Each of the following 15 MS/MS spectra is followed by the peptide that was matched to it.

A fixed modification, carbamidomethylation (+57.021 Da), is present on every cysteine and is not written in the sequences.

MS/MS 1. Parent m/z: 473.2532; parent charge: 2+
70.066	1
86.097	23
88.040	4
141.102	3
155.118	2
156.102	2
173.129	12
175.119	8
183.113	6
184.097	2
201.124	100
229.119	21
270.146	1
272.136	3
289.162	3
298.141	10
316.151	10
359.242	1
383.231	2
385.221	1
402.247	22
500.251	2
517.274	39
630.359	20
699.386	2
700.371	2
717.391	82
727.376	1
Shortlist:
* DLSIDLNR	almost certain, 98%
Modifications: none
Precursor mass error: -0.9 ppm
Intensity explained: 91%
Fragment assignments: 201.12 -> a2; 717.39 -> y6; 517.27 -> y4; 86.10 -> imm L/I; 402.25 -> y3; 229.12 -> b2; 630.36 -> y5; 316.15 -> b3; 298.14 -> b3-H2O; 175.12 -> y1; 88.04 -> a1; 272.14 -> y2-NH3; 289.16 -> y2; 500.25 -> y4-NH3; 699.39 -> y6-H2O; 385.22 -> y3-NH3

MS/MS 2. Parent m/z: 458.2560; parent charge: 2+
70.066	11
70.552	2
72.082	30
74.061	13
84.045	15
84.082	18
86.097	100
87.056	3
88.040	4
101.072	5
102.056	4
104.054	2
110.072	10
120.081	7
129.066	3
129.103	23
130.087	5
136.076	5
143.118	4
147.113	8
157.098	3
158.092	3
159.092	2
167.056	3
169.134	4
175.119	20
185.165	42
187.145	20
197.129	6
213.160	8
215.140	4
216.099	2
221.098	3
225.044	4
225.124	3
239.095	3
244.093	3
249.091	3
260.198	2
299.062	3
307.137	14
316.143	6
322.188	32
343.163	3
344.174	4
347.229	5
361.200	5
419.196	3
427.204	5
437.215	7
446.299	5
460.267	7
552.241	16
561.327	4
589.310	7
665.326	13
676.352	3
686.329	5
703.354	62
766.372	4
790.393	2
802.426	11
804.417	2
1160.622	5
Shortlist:
* LVNEVWR	highly likely, 95%
Modifications: none
Precursor mass error: +0.1 ppm
Intensity explained: 52%
Fragment assignments: 86.10 -> imm L/I; 703.35 -> y5; 185.17 -> a2; 72.08 -> imm V; 175.12 -> y1; 84.05 -> imm E-H2O; 802.43 -> y6; 213.16 -> b2; 589.31 -> y4; 460.27 -> y3; 361.20 -> y2; 686.33 -> y5-NH3; 344.17 -> y2-NH3; 102.06 -> imm E; 158.09 -> y1-NH3; 244.09 -> int. NE; 343.16 -> int. VNE; 87.06 -> imm N; 216.10 -> int. NE-CO; 159.09 -> imm W

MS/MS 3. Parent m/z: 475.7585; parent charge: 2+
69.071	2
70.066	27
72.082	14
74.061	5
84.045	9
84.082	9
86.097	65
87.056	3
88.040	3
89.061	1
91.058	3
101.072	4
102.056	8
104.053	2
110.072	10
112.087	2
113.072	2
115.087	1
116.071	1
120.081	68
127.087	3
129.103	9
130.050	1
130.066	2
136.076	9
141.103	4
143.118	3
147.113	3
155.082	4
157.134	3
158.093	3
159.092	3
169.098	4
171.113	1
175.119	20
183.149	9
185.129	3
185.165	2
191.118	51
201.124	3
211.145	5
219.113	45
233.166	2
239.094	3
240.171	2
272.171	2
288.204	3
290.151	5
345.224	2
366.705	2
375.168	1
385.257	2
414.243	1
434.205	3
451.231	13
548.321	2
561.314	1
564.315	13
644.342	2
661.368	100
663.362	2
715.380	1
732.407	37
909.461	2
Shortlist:
* AFAPLFER	highly likely, 85%
* anything else	less likely, 15%
Modifications: none
Precursor mass error: +0.3 ppm
Intensity explained: 78%
Species: Enterobacter cloacae
Fragment assignments: 661.37 -> y5; 120.08 -> imm F; 86.10 -> imm L/I; 191.12 -> a2; 219.11 -> b2; 732.41 -> y6; 70.07 -> imm P; 175.12 -> y1; 451.23 -> y3; 564.32 -> y4; 183.15 -> int. PL-CO; 84.05 -> imm E-H2O; 102.06 -> imm E; 211.15 -> int. PL; 290.15 -> b3; 141.10 -> int. AP-CO; 169.10 -> int. AP; 434.21 -> y3-NH3; 158.09 -> y1-NH3; 644.34 -> y5-NH3; 366.71 -> y6++; 112.09 -> imm R-NH3; 715.38 -> y6-NH3

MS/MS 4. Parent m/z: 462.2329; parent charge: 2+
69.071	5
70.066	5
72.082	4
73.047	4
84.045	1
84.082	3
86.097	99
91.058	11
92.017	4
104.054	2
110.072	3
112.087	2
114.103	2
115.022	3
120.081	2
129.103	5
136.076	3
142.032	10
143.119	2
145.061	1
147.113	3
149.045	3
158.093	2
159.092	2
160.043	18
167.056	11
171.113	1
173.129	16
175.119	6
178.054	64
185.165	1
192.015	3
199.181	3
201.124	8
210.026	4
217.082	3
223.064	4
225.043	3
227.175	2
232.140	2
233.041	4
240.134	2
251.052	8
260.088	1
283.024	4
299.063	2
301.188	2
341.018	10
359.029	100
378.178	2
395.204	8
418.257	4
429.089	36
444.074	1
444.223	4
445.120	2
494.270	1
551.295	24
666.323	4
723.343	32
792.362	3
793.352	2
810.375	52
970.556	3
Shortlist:
* ISGDGVYGR	almost certain, 99%
Modifications: none
Precursor mass error: +0.4 ppm
Intensity explained: 43%
Species: Enterobacter cloacae
Fragment assignments: 86.10 -> imm L/I; 810.38 -> y8; 723.34 -> y7; 551.30 -> y5; 173.13 -> a2; 201.12 -> b2; 395.20 -> y3; 175.12 -> y1; 666.32 -> y6; 72.08 -> imm V; 792.36 -> y8-H2O; 136.08 -> imm Y; 378.18 -> y3-NH3; 112.09 -> imm R-NH3; 232.14 -> y2; 240.13 -> b3-H2O; 793.35 -> y8-NH3; 158.09 -> y1-NH3; 260.09 -> int. SGD; 145.06 -> int. SG; 494.27 -> y4

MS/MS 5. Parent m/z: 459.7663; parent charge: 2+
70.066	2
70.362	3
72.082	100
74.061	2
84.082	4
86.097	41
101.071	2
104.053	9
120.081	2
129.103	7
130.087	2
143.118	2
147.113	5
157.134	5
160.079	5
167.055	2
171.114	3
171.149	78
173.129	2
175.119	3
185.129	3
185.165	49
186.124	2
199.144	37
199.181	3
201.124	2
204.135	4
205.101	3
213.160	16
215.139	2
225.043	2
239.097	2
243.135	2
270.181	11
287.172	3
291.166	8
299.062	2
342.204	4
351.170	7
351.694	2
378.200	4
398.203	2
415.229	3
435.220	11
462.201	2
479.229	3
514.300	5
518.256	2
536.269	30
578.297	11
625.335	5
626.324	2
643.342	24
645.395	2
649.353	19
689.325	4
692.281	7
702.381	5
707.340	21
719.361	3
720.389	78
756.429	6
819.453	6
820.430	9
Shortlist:
* VVALTGSSGK	almost certain, 99%
Modifications: none
Precursor mass error: -0.2 ppm
Intensity explained: 67%
Species: Enterobacter cloacae
Fragment assignments: 72.08 -> imm V; 171.15 -> a2; 720.39 -> y8; 86.10 -> imm L/I; 199.14 -> b2; 536.27 -> y6; 649.35 -> y7; 270.18 -> b3; 435.22 -> y5; 291.17 -> y3; 129.10 -> y1-H2O; 819.45 -> y9; 157.13 -> int. AL-CO; 147.11 -> y1; 702.38 -> y8-H2O; 84.08 -> imm K-NH3; 378.20 -> y4; 204.14 -> y2; 185.13 -> int. AL; 171.11 -> int. VA; 215.14 -> int. LT; 518.26 -> y6-H2O; 143.12 -> int. VA-CO; 130.09 -> y1-NH3; 74.06 -> imm T; 351.69 -> y8-H2O++; 186.12 -> y2-H2O

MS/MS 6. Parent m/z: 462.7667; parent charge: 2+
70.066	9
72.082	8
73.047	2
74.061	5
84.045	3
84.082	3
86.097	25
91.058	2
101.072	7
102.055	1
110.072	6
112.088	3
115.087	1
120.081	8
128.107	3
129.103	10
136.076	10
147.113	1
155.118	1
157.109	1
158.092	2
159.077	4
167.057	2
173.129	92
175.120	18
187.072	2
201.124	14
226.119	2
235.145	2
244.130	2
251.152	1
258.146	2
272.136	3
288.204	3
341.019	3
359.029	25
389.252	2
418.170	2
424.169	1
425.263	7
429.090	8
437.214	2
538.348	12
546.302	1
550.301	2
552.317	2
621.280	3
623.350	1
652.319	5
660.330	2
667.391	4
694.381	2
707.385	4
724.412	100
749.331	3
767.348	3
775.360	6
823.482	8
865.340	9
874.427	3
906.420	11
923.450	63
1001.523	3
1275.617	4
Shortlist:
* TVGELHLR	almost certain, 98%
Modifications: none
Precursor mass error: -0.0 ppm
Intensity explained: 58%
Fragment assignments: 724.41 -> y6; 173.13 -> a2; 86.10 -> imm L/I; 175.12 -> y1; 201.12 -> b2; 538.35 -> y4; 72.08 -> imm V; 823.48 -> y7; 425.26 -> y3; 110.07 -> imm H; 74.06 -> a1; 159.08 -> int. GE-CO; 707.39 -> y6-NH3; 667.39 -> y5; 84.05 -> imm E-H2O; 288.20 -> y2; 112.09 -> imm R-NH3; 158.09 -> y1-NH3; 187.07 -> int. GE; 437.21 -> int. GELH; 258.15 -> b3; 102.06 -> imm E; 251.15 -> int. LH; 157.11 -> y1-H2O

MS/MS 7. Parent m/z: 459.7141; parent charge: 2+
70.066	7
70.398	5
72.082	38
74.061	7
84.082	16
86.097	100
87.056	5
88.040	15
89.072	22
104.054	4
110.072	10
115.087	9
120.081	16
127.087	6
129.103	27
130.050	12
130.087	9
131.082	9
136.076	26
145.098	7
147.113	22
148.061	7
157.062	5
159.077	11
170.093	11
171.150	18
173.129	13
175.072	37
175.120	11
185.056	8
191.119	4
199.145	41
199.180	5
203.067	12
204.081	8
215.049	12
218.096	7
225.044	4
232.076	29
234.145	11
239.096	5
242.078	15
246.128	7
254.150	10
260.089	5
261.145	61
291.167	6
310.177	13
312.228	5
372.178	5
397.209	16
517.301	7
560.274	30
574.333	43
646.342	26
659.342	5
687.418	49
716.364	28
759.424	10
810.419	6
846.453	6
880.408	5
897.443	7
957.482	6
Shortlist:
* DSGVYSYK	highly likely, 95%
Modifications: none
Precursor mass error: +0.6 ppm
Intensity explained: 32%
Fragment assignments: 72.08 -> imm V; 175.07 -> a2; 560.27 -> y4; 716.36 -> y6; 129.10 -> y1-H2O; 136.08 -> imm Y; 147.11 -> y1; 397.21 -> y3; 84.08 -> imm K-NH3; 88.04 -> a1; 242.08 -> b3-H2O; 310.18 -> y2; 203.07 -> b2; 130.09 -> y1-NH3; 185.06 -> b2-H2O; 659.34 -> y5; 260.09 -> b3

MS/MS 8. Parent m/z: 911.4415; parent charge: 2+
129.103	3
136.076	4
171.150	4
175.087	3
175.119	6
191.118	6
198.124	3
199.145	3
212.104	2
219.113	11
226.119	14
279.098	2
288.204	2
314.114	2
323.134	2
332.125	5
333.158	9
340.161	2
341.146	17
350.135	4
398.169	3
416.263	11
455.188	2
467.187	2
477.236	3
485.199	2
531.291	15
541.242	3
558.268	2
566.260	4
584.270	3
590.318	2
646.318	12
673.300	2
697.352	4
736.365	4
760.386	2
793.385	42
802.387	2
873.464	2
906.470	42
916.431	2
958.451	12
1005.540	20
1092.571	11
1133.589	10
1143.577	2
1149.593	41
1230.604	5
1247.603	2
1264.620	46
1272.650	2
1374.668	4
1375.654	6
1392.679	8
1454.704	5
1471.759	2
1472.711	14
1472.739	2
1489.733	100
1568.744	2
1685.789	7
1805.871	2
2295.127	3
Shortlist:
* FANPQDGSVIFDDQIR	almost certain, 99%
Modifications: none
Precursor mass error: -0.5 ppm
Intensity explained: 82%
Fragment assignments: 1489.73 -> y13; 1264.62 -> y11; 906.47 -> y7; 793.39 -> y6; 1149.59 -> y10; 1005.54 -> y8; 341.15 -> int. PQD; 531.29 -> y4; 226.12 -> int. PQ; 1472.71 -> y13-NH3; 646.32 -> y5; 219.11 -> b2; 416.26 -> y3; 1092.57 -> y9; 333.16 -> b3; 1392.68 -> y12; 191.12 -> a2; 1375.65 -> y12-NH3; 175.12 -> y1; 1374.67 -> y12-H2O; 736.37 -> y13-H2O++; 398.17 -> int. PQDG; 584.27 -> int. PQDGSV; 198.12 -> int. PQ-CO; 541.24 -> b5-NH3; 340.16 -> int. NPQ; 455.19 -> int. NPQD; 802.39 -> y14++; 485.20 -> int. PQDGS; 1247.60 -> y11-NH3; 673.30 -> b6; 288.20 -> y2; 212.10 -> int. NP; 558.27 -> b5

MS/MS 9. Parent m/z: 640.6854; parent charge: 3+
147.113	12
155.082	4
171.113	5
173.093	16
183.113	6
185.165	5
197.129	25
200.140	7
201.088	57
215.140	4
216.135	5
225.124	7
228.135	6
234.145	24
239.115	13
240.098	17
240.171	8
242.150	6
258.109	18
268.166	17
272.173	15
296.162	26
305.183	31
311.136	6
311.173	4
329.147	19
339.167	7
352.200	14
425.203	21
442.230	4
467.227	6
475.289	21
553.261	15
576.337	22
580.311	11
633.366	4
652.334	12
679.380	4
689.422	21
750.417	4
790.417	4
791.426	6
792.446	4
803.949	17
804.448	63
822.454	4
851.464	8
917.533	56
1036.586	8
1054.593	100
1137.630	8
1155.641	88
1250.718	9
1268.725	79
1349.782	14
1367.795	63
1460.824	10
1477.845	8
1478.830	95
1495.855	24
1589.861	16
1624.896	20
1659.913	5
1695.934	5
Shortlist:
* [-17.0265]-QLAEQVLTHLDLTGIASK	almost certain, 99%
Modifications: cyclisation to pyroglutamate on the N-terminus
Precursor mass error: -1.1 ppm
Intensity explained: 90%
Species: Enterobacter cloacae
Fragment assignments: 1054.59 -> y10; 1478.83 -> y14-NH3; 1155.64 -> y11; 1268.73 -> y12; 1367.80 -> y13; 804.45 -> y8; 201.09 -> int. AE; 917.53 -> y9; 305.18 -> y3; 296.16 -> b3; 197.13 -> a2; 234.15 -> y2; 1495.86 -> y14; 576.34 -> y6; 475.29 -> y5; 425.20 -> b4; 689.42 -> y7; 1624.90 -> y15; 329.15 -> int. AEQ; 258.11 -> int. EQ; 268.17 -> a3; 803.95 -> y15-H2O++; 240.10 -> int. EQ-H2O; 173.09 -> int. AE-CO; 553.26 -> b5; 1349.78 -> y13-H2O; 352.20 -> int. LTH; 239.12 -> int. TH; 147.11 -> y1; 652.33 -> b6; 1250.72 -> y12-H2O; 1036.59 -> y10-H2O; 1477.85 -> y14-H2O; 1137.63 -> y11-H2O; 225.12 -> b2; 200.14 -> int. QV-CO; 311.14 -> int. AEQ-H2O; 242.15 -> int. GIA; 467.23 -> int. THLD; 228.14 -> int. QV; 216.14 -> y2-H2O; 171.11 -> int. GI; 1695.93 -> y16; 215.14 -> int. LT; 442.23 -> int. LAEQ

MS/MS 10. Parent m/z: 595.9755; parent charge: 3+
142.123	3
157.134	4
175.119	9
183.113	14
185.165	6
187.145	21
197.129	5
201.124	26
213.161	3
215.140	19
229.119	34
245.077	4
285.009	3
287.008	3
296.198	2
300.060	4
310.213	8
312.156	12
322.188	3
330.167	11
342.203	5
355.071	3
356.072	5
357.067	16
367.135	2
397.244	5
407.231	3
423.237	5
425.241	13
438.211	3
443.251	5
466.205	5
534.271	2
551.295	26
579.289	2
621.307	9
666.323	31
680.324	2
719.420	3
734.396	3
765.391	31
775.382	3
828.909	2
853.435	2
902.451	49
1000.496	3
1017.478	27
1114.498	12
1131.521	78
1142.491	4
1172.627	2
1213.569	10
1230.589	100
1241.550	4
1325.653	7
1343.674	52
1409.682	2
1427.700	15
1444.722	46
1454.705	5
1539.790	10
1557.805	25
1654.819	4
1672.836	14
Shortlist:
* LDLTIVNDHVDQTFR	almost certain, 99%
Modifications: none
Precursor mass error: -0.6 ppm
Intensity explained: 85%
Fragment assignments: 1230.59 -> y10; 1131.52 -> y9; 1343.67 -> y11; 902.45 -> y7; 1444.72 -> y12; 229.12 -> b2; 666.32 -> y5; 765.39 -> y6; 1017.48 -> y8; 551.30 -> y4; 201.12 -> a2; 1557.81 -> y13; 187.15 -> int. LT-CO; 215.14 -> int. LT; 1427.70 -> y12-NH3; 1672.84 -> y14; 425.24 -> b4-H2O; 312.16 -> int. DLT-H2O; 1114.50 -> y9-NH3; 330.17 -> int. DLT; 1213.57 -> y10-NH3; 1539.79 -> y13-H2O; 175.12 -> y1; 1325.65 -> y11-H2O; 185.17 -> int. IV-CO; 443.25 -> b4; 423.24 -> y3; 197.13 -> int. LT-H2O; 342.20 -> b3; 466.21 -> int. VNDH; 1654.82 -> y14-H2O; 213.16 -> int. IV; 322.19 -> y2; 534.27 -> y4-NH3; 367.14 -> int. NDH

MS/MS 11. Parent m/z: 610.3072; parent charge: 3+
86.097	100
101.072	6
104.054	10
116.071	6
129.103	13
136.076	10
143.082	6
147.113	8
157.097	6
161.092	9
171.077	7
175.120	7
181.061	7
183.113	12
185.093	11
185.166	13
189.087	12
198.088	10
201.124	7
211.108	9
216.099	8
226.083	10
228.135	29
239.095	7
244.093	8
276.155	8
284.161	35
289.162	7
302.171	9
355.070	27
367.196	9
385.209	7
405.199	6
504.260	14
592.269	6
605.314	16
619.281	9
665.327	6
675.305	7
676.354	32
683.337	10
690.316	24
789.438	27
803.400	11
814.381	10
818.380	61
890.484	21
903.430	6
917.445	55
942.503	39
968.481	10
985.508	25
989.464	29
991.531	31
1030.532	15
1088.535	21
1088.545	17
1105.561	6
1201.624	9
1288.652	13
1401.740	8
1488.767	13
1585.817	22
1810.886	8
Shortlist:
* QDPSLSIVADKQEENR	almost certain, 99%
Modifications: none
Precursor mass error: +1.9 ppm
Intensity explained: 28%
Fragment assignments: 86.10 -> imm L/I; 989.46 -> y8; 1585.82 -> y14; 1088.54 -> y9; 1488.77 -> y13; 1288.65 -> y11; 803.40 -> y6; 226.08 -> b2-H2O; 1201.62 -> y10; 1401.74 -> y12; 216.10 -> a2; 244.09 -> b2; 675.31 -> y5; 385.21 -> int. PSLS; 175.12 -> y1; 289.16 -> y2; 101.07 -> a1

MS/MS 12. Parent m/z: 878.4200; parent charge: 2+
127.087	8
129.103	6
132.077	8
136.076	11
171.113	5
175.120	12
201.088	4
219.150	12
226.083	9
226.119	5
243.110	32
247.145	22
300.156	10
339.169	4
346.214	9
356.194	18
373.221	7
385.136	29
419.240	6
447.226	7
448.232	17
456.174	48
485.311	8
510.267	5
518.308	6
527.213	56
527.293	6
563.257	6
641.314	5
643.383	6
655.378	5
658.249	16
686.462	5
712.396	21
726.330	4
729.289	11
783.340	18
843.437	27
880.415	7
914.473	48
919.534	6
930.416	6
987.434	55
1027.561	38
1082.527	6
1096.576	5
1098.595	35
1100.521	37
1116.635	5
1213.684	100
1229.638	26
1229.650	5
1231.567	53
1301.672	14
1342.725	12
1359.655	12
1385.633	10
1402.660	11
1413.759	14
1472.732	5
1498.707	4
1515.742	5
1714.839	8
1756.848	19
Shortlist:
* [-17.0265]-QGTDAAMALAMGHVMLR	almost certain, 99%
Modifications: cyclisation to pyroglutamate on the N-terminus
Precursor mass error: -0.7 ppm
Intensity explained: 37%
Species: Enterobacter cloacae
Fragment assignments: 527.21 -> b6; 456.17 -> b5; 914.47 -> y8; 1027.56 -> y9; 1098.60 -> y10; 385.14 -> b4; 843.44 -> y7; 1229.64 -> y11; 712.40 -> y6; 658.25 -> b7; 175.12 -> y1; 729.29 -> b8; 419.24 -> y3; 655.38 -> y5

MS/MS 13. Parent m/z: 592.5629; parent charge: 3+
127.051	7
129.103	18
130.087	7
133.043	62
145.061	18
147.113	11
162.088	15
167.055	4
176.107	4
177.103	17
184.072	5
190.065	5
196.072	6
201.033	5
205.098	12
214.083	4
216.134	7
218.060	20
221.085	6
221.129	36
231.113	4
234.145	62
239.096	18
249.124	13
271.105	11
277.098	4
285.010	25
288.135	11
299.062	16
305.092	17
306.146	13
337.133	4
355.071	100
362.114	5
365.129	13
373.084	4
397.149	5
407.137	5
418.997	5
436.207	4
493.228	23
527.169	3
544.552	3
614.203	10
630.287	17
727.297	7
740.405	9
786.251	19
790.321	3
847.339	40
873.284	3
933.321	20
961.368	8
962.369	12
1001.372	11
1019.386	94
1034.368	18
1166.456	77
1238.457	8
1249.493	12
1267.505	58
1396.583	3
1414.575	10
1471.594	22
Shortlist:
* SGCGFTFGDGCHGSDSK	almost certain, 99%
Modifications: only the fixed ones
Precursor mass error: -0.4 ppm
Intensity explained: 69%
Fragment assignments: 1019.39 -> y10; 1166.46 -> y11; 133.04 -> imm C(cam); 234.15 -> y2; 1267.51 -> y12; 847.34 -> y8; 221.13 -> int. FT-CO; 493.23 -> y5; 1471.59 -> y14; 218.06 -> int. GC; 129.10 -> y1-H2O; 145.06 -> b2; 630.29 -> y6; 305.09 -> b3; 177.10 -> int. GF-CO; 306.15 -> int. GFT; 365.13 -> int. CGF; 249.12 -> int. FT; 205.10 -> int. GF; 962.37 -> y9; 1249.49 -> y12-H2O; 1001.37 -> y10-H2O; 288.14 -> int. GFT-H2O; 147.11 -> y1; 1414.58 -> y13; 130.09 -> y1-NH3; 727.30 -> y14-H2O++; 216.13 -> y2-H2O; 127.05 -> b2-H2O; 397.15 -> int. HGSD; 190.07 -> int. GC-CO; 362.11 -> b4; 231.11 -> int. FT-H2O; 277.10 -> a3; 436.21 -> y4; 790.32 -> y7; 544.55 -> y15+++

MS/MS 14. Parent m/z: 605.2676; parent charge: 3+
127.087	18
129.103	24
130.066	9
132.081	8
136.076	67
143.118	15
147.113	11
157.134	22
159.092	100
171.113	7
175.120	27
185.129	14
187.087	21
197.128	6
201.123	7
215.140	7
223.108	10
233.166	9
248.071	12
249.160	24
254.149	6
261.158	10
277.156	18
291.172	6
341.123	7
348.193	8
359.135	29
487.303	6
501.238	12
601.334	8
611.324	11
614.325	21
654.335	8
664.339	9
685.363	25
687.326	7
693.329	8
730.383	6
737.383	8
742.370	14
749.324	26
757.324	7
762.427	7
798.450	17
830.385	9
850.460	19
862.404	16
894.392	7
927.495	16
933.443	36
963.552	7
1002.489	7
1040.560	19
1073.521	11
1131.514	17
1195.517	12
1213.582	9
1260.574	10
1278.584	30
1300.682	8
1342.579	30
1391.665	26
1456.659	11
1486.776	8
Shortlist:
* DGWLFTAEHTQSM[+15.9949]M[+15.9949]K	almost certain, 99%
Modifications: oxidation on M13 and oxidation on M14
Precursor mass error: -0.1 ppm
Intensity explained: 32%
Species: Enterobacter cloacae
Fragment assignments: 159.09 -> imm W; 1342.58 -> y11; 1278.58 -> y11-CH4SO; 359.14 -> b3; 1391.67 -> y12-CH4SO; 129.10 -> y1-H2O; 1131.51 -> y10-CH4SO; 1195.52 -> y10; 1456.66 -> b13-CH4SO; 147.11 -> y1; 830.39 -> y7-CH4SO; 693.33 -> y6-CH4SO; 757.32 -> y6; 341.12 -> b3-H2O; 894.39 -> y7

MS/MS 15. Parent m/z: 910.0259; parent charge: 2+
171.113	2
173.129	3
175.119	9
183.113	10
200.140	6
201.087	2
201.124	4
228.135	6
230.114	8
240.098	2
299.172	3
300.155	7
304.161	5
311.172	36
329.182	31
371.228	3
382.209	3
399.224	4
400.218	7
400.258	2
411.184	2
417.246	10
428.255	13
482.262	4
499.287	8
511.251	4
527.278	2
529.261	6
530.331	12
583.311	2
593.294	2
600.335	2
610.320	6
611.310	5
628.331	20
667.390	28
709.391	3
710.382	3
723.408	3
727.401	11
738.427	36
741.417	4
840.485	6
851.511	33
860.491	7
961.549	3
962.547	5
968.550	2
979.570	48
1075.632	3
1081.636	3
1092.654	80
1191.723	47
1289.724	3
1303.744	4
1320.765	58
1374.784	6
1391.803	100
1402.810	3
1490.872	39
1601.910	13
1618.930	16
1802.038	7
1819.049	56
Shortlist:
* VTQVAEVLQLAHLLER	almost certain, 99%
Modifications: none
Precursor mass error: +0.5 ppm
Intensity explained: 95%
Fragment assignments: 1391.80 -> y12; 1092.65 -> y9; 1320.77 -> y11; 1819.05 -> precursor; 979.57 -> y8; 1191.72 -> y10; 1490.87 -> y13; 738.43 -> y6; 311.17 -> b3-H2O; 851.51 -> y7; 329.18 -> b3; 667.39 -> y5; 628.33 -> b6; 1618.93 -> y14; 428.26 -> b4; 1601.91 -> y14-NH3; 530.33 -> y4; 727.40 -> b7; 417.25 -> y3; 183.11 -> b2-H2O; 175.12 -> y1; 230.11 -> int. TQ; 499.29 -> b5; 860.49 -> y15++; 400.22 -> y3-NH3; 300.16 -> int. VAE; 1374.78 -> y12-NH3; 200.14 -> int. QV-CO; 840.49 -> b8; 610.32 -> b6-H2O; 228.14 -> int. QV; 962.55 -> y8-NH3; 304.16 -> y2; 611.31 -> b6-NH3; 482.26 -> b5-NH3; 399.22 -> int. VAEV; 1303.74 -> y11-NH3; 201.12 -> b2; 1075.63 -> y9-NH3; 1402.81 -> b13; 1289.72 -> b12; 299.17 -> int. QVA; 1081.64 -> b10; 709.39 -> b7-H2O; 173.13 -> a2; 600.34 -> a6; 201.09 -> int. AE; 400.26 -> a4; 968.55 -> b9; 171.11 -> int. VA

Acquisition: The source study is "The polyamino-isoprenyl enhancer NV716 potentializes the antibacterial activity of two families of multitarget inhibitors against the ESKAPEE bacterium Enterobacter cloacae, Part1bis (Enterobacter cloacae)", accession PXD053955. Species: Enterobacter cloacae. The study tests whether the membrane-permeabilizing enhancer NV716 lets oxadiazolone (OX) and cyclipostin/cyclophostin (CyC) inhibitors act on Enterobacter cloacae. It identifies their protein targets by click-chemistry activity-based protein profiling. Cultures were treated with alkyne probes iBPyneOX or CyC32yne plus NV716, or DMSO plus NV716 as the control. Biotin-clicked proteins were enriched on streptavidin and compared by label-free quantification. Cells treated overnight with probe plus NV716 were bead-lysed, clicked to desthiobiotin-PEG3-azide and enriched on streptavidin. Proteins ran briefly into a NuPAGE gel and were trypsin digested. LC-MS/MS ran on a Q Exactive Plus with HCD, label-free quantification. The enzyme used for digestion was trypsin. Instrument for these spectra: Q Exactive Plus. Charge deconvolution was applied to those fragments whose charge was readable.